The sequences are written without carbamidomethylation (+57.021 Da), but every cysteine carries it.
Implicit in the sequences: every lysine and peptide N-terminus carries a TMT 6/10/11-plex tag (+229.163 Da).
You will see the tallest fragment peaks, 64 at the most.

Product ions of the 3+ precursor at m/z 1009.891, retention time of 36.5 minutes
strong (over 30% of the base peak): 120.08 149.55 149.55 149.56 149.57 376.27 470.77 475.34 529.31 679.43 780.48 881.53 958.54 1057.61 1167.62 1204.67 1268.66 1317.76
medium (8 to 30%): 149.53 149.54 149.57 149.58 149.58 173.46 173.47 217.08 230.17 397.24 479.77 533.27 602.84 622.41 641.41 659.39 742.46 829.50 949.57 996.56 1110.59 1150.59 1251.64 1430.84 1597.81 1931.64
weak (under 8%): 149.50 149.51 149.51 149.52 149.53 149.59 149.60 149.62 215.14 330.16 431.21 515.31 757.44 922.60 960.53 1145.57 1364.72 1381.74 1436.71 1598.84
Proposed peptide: LNLATSEVFIITDLTGNDTTGFVK
Confidence in the match: almost certain, 99%
Other candidates: n/a
PTMs: only the fixed ones
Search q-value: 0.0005
Source protein: Uncharacterized protein (CTHT_0019780, G0S360)
Species: Chaetomium thermophilum
Precursor neutral mass: 3026.651 Da
Order taken from the database: L1-A4, T12-D13
What each peak is:
* 120.08 = imm. F
* 215.14 = internal IT
* 217.08 = internal SE
* 230.17 = tag ion
* 330.16 = internal ITD
* 376.27 = y1
* 431.21 = internal TDLT
* 475.34 = y2
* 622.41 = y3
* 641.41 = b4
* 679.43 = y4
* 742.46 = b5
* 780.48 = y5
* 829.50 = b6
* 881.53 = y6
* 958.54 = b7
* 996.56 = y7
* 1057.61 = b8
* 1110.59 = y8
* 1150.59 = y9-NH3
* 1167.62 = y9
* 1204.67 = b9
* 1251.64 = y10-NH3
* 1268.66 = y10
* 1317.76 = b10
* 1364.72 = y11-NH3
* 1381.74 = y11
* 1430.84 = b11
* 1597.81 = y13

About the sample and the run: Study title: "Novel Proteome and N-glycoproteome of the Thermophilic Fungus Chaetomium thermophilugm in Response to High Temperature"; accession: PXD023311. Material from Thermochaetoides thermophila was analysed. Sample details: strain: CGMCC 3.17990; material: mycelium; medium: CCM medium; time: 3 days growth; temperature: 30, 50 and 55 °C mixed in one TMT set; fraction: 11. Proteolysis: trypsin. Mass spectrometer: Q Exactive Plus. Fragmentation method: HCD.